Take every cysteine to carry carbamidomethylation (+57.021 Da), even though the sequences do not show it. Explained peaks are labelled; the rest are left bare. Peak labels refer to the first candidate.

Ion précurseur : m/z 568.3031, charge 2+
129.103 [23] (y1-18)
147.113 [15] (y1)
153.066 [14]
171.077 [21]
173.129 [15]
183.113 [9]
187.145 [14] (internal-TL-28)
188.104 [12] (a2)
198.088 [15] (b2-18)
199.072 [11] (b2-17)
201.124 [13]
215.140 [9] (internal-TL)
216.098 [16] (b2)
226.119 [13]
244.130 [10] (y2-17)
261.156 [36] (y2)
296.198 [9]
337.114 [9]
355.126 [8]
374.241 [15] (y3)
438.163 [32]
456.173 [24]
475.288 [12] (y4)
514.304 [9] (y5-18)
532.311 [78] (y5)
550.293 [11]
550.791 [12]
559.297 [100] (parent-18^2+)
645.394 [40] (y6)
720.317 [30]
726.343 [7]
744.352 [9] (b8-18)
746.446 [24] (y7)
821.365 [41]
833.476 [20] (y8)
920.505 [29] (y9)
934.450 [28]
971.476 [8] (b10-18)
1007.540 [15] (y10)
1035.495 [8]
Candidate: QSSSTLGTLNK (confidence 99%)
Modifications: none | Chemical formula: C46H82N14O19 | Calculated monoisotopic mass: 1134.5881 Da | Mass error: +3.2 ppm | Intensity explained: 63%

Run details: The sample comes from Homo sapiens. The data were collected using HCD fragmentation.